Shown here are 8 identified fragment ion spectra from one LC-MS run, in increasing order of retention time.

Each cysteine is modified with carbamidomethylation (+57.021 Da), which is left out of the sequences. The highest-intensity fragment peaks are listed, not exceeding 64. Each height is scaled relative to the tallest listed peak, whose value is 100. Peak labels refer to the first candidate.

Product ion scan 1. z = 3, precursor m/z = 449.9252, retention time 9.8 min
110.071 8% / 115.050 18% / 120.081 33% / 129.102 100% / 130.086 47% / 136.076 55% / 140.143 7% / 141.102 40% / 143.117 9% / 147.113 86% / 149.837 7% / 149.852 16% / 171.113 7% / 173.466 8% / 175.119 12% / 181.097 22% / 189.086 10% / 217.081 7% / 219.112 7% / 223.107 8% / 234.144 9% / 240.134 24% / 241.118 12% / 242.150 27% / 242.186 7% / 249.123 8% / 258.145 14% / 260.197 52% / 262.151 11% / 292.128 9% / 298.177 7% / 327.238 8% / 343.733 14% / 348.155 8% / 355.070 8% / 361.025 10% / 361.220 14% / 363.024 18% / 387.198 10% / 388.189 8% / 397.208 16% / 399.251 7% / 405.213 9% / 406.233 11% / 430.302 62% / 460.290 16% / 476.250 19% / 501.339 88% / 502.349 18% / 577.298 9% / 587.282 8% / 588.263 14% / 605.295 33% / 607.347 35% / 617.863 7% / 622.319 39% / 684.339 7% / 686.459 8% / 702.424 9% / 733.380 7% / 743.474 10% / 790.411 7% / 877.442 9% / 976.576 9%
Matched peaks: 147.113 [y1], 260.197 [y2], 430.302 [y4], 501.339 [y5], 743.474 [y6], 258.145 [b2], 405.213 [b3], 476.250 [b4], 605.295 [b5], 129.102 [y1-H2O], 130.086 [y1-NH3], 242.186 [y2-H2O], 240.134 [b2-H2O], 241.118 [b2-NH3], 388.189 [b3-NH3], 587.282 [b5-H2O], 588.263 [b5-NH3], 577.298 [a5], 143.117 [internal-GI-CO], 171.113 [internal-GI], 219.112 [internal-FA], 242.150 [internal-AGI], 348.155 [internal-EFA], 120.081 [imm F]
Suggested sequence: KEFAEK(gg)AGIIK - confident, 99%
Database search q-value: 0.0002; Protein's organism: Mus musculus

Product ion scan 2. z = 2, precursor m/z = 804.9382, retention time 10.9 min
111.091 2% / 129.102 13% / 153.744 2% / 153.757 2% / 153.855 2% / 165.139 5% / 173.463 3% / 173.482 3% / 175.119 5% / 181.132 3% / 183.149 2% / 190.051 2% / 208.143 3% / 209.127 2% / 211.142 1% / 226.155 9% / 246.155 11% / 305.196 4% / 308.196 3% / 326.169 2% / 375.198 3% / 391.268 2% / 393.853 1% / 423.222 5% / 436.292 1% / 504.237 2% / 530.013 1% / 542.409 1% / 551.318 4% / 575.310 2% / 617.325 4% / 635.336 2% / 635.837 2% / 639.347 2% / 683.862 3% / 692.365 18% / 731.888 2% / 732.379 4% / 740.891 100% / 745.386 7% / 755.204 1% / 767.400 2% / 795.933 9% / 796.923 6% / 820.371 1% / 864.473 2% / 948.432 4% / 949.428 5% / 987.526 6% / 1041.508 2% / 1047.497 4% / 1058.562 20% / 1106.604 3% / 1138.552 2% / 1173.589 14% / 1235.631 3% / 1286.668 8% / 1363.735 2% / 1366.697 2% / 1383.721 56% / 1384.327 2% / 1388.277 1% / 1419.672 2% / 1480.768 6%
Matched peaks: 175.119 [y1], 246.155 [y2], 375.198 [y3], 504.237 [y4], 617.325 [y5], 745.386 [y6], 987.526 [y7], 1058.562 [y8], 1173.589 [y9], 1286.668 [y10], 1383.721 [y11], 692.365 [y11 2+], 1480.768 [y12], 740.891 [y12 2+], 226.155 [b2], 436.292 [b4], 551.318 [b5], 1366.697 [y11-NH3], 731.888 [y12-H2O 2+], 732.379 [y12-NH3 2+], 208.143 [b2-H2O], 209.127 [b2-NH3], 305.196 [b3-H2O], 795.933 [precursor-H2O 2+], 183.149 [internal-PL-CO], 211.142 [internal-PL], 308.196 [internal-PPL], 326.169 [internal-PLD], 423.222 [internal-PPLD], 639.347 [internal-PLDAK(gg)], 767.400 [internal-PLDAK(gg)Q]
Suggested sequence: KPPLDAK(gg)QIEEAR - confident, 99%
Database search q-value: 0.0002

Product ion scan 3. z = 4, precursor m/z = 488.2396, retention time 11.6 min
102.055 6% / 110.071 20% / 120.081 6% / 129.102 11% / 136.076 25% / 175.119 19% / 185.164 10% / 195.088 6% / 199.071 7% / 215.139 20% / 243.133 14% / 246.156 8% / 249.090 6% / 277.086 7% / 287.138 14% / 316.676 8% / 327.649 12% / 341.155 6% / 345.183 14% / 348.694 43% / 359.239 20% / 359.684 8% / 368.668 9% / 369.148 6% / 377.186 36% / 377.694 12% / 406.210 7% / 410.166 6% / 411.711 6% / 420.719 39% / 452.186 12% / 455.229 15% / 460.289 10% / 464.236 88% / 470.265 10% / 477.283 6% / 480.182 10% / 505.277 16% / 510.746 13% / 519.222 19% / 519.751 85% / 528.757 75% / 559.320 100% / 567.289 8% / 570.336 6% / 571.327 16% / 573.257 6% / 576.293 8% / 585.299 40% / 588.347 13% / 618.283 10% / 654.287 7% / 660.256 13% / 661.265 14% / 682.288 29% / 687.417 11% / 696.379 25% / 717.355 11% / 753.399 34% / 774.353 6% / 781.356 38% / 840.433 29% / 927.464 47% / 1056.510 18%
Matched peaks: 175.119 [y1], 246.156 [y2], 359.239 [y3], 559.320 [y5], 696.379 [y6], 348.694 [y6 2+], 753.399 [y7], 840.433 [y8], 420.719 [y8 2+], 927.464 [y9], 464.236 [y9 2+], 1056.510 [y10], 528.757 [y10 2+], 585.299 [y11 2+], 277.086 [b2], 519.222 [b3], 682.288 [b4], 781.356 [b5], 411.711 [y8-H2O 2+], 455.229 [y9-H2O 2+], 519.751 [y10-H2O 2+], 576.293 [y11-H2O 2+], 717.355 [b5-CH4SO], 249.090 [a2], 654.287 [a4], 195.088 [internal-GH], 215.139 [internal-IE-CO], 243.133 [internal-IE], 406.210 [internal-K(gg)Y], 505.277 [internal-K(gg)YV], 102.055 [imm E], 110.071 [imm H], 136.076 [imm Y]
Suggested sequence: M(ox)EK(gg)YVIESSGHAELAR - confident, 99%
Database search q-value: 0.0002; Protein's organism: Mus musculus

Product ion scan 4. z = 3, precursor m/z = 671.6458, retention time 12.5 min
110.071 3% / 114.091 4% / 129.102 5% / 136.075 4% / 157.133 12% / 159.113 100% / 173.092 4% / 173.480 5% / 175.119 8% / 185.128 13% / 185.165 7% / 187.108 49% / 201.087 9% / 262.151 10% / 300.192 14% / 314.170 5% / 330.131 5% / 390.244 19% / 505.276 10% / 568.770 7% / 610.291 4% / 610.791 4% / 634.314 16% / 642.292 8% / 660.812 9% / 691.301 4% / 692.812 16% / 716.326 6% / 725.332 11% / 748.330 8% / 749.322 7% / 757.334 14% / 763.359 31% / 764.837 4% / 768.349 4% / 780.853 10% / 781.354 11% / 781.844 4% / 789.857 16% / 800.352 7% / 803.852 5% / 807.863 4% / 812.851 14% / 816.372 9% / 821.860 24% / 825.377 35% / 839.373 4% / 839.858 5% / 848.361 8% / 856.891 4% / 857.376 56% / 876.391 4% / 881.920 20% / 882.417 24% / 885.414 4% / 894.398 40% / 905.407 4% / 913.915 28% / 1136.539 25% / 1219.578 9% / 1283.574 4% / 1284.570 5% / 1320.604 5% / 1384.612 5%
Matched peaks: 175.119 [y1], 262.151 [y2], 390.244 [y3], 505.276 [y4], 634.314 [y5], 763.359 [y6], 894.398 [y7], 1136.539 [y8], 568.770 [y8 2+], 1283.574 [y9], 642.292 [y9 2+], 1384.612 [y10], 692.812 [y10 2+], 757.334 [y11 2+], 821.860 [y12 2+], 857.376 [y13 2+], 913.915 [y14 2+], 187.108 [b2], 300.192 [b3], 876.391 [b14 2+], 1219.578 [y9-CH4SO], 610.291 [y9-CH4SO 2+], 660.812 [y10-CH4SO 2+], 725.332 [y11-CH4SO 2+], 748.330 [y11-H2O 2+], 789.857 [y12-CH4SO 2+], 812.851 [y12-H2O 2+], 825.377 [y13-CH4SO 2+], 848.361 [y13-H2O 2+], 881.920 [y14-CH4SO 2+], 905.407 [y14-NH3 2+], 159.113 [a2], 157.133 [internal-IA-CO], 173.092 [internal-AE-CO], 185.128 [internal-IA], 201.087 [internal-AE], 314.170 [internal-IAE], 330.131 [internal-AEE], 610.791 [y9-CH4SO 2+ 13C], 882.417 [y14-CH4SO 2+ 13C], 1284.570 [y9 13C]
Suggested sequence: SVIAEETM(ox)K(gg)MEEDKSR - confident, 99%
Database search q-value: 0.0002; Protein's organism: Mus musculus

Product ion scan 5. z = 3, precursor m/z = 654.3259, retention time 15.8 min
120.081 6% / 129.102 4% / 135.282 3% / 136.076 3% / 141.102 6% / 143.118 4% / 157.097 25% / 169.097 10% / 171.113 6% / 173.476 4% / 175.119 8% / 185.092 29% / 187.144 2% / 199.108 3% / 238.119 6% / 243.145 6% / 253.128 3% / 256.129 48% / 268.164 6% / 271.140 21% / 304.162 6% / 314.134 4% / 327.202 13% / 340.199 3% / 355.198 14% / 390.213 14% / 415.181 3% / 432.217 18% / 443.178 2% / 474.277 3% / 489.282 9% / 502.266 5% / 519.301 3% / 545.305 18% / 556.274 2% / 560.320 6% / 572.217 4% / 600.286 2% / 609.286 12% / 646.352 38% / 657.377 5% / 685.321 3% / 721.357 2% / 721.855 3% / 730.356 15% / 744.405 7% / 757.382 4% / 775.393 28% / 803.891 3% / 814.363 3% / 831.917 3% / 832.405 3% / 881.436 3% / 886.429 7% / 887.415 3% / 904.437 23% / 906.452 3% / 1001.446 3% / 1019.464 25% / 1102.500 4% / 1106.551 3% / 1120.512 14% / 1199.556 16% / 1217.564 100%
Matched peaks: 175.119 [y1], 304.162 [y2], 432.217 [y3], 545.305 [y4], 646.352 [y5], 775.393 [y6], 904.437 [y7], 1019.464 [y8], 1120.512 [y9], 1217.564 [y10], 609.286 [y10 2+], 730.356 [y11 2+], 803.891 [y12 2+], 185.092 [b2], 256.129 [b3], 355.198 [b4], 502.266 [b5], 744.405 [b6], 757.382 [y6-H2O], 886.429 [y7-H2O], 887.415 [y7-NH3], 1001.446 [y8-H2O], 1102.500 [y9-H2O], 1199.556 [y10-H2O], 600.286 [y10-H2O 2+], 238.119 [b3-H2O], 157.097 [a2], 327.202 [a4], 141.102 [internal-PA-CO], 143.118 [internal-AV-CO], 169.097 [internal-PA], 171.113 [internal-AV], 199.108 [internal-PT], 268.164 [internal-PAV], 314.134 [internal-PTD], 340.199 [internal-K(gg)P], 390.213 [internal-FK(gg)], 443.178 [internal-PTDE], 489.282 [internal-VFK(gg)], 556.274 [internal-K(gg)PTD], 560.320 [internal-AVFK(gg)], 572.217 [internal-PTDEE], 120.081 [imm F]
Suggested sequence: SPAVFK(gg)PTDEETIQER - confident, 99%
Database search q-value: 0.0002

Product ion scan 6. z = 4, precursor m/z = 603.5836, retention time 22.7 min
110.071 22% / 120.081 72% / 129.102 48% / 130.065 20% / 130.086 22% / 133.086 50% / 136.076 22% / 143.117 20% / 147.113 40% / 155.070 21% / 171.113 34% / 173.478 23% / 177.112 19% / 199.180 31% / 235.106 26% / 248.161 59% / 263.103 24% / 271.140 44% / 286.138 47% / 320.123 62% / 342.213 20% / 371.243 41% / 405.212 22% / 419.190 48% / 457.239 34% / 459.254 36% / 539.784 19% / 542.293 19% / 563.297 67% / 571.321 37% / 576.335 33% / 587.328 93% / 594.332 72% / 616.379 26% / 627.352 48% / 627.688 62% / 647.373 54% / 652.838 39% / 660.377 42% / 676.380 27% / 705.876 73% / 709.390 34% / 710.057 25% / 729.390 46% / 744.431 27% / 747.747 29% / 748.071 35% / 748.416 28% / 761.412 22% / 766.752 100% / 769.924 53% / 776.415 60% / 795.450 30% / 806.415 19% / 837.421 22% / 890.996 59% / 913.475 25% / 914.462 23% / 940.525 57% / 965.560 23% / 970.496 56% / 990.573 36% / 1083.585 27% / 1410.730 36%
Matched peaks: 147.113 [y1], 248.161 [y2], 576.335 [y6], 647.373 [y7], 776.415 [y8], 913.475 [y9], 457.239 [y9 2+], 970.496 [y10], 1083.585 [y11], 542.293 [y11 2+], 1410.730 [y14], 705.876 [y14 2+], 769.924 [y15 2+], 890.996 [y16 2+], 594.332 [y16 3+], 940.525 [y17 2+], 627.352 [y17 3+], 660.377 [y18 3+], 709.390 [y19 3+], 747.747 [y20 3+], 766.752 [y21 3+], 171.113 [b2], 286.138 [b3], 129.102 [y1-H2O], 130.086 [y1-NH3], 761.412 [y15-NH3 2+], 143.117 [a2], 235.106 [internal-DF-CO], 263.103 [internal-DF], 320.123 [internal-GDF], 342.213 [internal-VK(gg)], 371.243 [internal-K(gg)K], 419.190 [internal-GDFV], 110.071 [imm H], 120.081 [imm F], 627.688 [y17 3+ 13C]
Suggested sequence: IGDFVVK(gg)KPMVLGHEAAGTVTK - probable, 85%; else IGDFVVKK(gg)PMVLGHEAAGTVTK - unlikely, 10%
The peaks do not settle the modification site.
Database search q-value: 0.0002; Protein's organism: Mus musculus

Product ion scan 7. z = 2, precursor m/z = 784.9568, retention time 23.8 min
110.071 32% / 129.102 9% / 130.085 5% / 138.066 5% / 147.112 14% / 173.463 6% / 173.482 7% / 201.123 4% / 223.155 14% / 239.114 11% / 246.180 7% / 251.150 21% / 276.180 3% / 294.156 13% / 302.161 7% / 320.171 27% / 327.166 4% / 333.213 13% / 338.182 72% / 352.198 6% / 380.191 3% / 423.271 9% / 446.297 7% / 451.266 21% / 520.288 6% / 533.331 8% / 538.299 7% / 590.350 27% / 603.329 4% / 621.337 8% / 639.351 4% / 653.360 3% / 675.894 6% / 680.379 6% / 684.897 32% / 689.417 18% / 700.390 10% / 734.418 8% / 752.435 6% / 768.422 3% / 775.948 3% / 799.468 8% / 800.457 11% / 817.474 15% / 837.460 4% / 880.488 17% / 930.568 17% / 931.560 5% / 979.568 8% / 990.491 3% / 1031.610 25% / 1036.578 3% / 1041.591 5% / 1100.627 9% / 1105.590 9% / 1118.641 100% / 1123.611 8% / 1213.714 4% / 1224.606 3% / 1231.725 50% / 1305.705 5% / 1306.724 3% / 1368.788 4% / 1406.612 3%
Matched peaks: 147.112 [y1], 246.180 [y2], 333.213 [y3], 446.297 [y4], 533.331 [y5], 590.350 [y6], 689.417 [y7], 817.474 [y8], 930.568 [y9], 1031.610 [y10], 1118.641 [y11], 1231.725 [y12], 1368.788 [y13], 684.897 [y13 2+], 201.123 [b2], 338.182 [b3], 451.266 [b4], 538.299 [b5], 639.351 [b6], 752.435 [b7], 880.488 [b8], 1036.578 [b10], 1123.611 [b11], 129.102 [y1-H2O], 130.085 [y1-NH3], 799.468 [y8-H2O], 800.457 [y8-NH3], 1100.627 [y11-H2O], 1213.714 [y12-H2O], 675.894 [y13-H2O 2+], 320.171 [b3-H2O], 520.288 [b5-H2O], 621.337 [b6-H2O], 734.418 [b7-H2O], 1305.705 [b13-H2O], 653.360 [b13-H2O 2+], 423.271 [a4], 775.948 [precursor-H2O 2+], 223.155 [internal-HL-CO], 239.114 [internal-TH], 251.150 [internal-HL], 352.198 [internal-THL], 110.071 [imm H]
Suggested sequence: VTHLSTLQVGSLSVK - confident, 99%
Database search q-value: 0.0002; Protein's organism: Mus musculus

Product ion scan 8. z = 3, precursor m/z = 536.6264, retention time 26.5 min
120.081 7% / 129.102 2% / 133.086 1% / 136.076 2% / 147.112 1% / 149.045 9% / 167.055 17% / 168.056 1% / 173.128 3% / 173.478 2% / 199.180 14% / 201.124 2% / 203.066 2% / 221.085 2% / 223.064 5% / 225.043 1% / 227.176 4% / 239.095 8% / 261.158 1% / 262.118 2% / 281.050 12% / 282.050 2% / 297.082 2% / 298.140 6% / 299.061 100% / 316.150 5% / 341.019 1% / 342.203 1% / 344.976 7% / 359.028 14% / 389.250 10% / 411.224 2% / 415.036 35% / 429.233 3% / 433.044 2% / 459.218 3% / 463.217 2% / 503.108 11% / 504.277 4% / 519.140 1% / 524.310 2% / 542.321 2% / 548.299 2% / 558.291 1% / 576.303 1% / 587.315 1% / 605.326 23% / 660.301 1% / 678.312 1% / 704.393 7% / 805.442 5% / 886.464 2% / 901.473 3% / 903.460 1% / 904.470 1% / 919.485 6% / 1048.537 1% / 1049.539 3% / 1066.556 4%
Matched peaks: 147.112 [y1], 389.250 [y2], 504.277 [y3], 605.326 [y4], 704.393 [y5], 805.442 [y6], 919.485 [y7], 1066.556 [y8], 227.176 [b2], 342.203 [b3], 429.233 [b4], 542.321 [b5], 904.470 [b8], 129.102 [y1-H2O], 587.315 [y4-H2O], 901.473 [y7-H2O], 1048.537 [y8-H2O], 1049.539 [y8-NH3], 411.224 [b4-H2O], 524.310 [b5-H2O], 886.464 [b8-H2O], 199.180 [a2], 298.140 [internal-IDS-H2O], 316.150 [internal-IDS], 459.218 [internal-TDK(gg)], 463.217 [internal-DSLF], 558.291 [internal-VTDK(gg)], 120.081 [imm F]
Suggested sequence: IIDSLFNTVTDK(gg)K - confident, 99%
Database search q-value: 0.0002; Protein's organism: Mus musculus

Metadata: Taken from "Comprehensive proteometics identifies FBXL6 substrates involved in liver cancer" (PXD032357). The sample comes from Mus musculus. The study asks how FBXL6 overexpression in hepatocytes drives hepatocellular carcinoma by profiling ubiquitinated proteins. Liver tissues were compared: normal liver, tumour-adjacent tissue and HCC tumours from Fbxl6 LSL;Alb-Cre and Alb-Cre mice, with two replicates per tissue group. Sample conditions: material: liver tissue; health: hepatocellular carcinoma. The proteins underwent trypsin digestion. For these measurements the instrument was Orbitrap Fusion and fragmentation was done by HCD.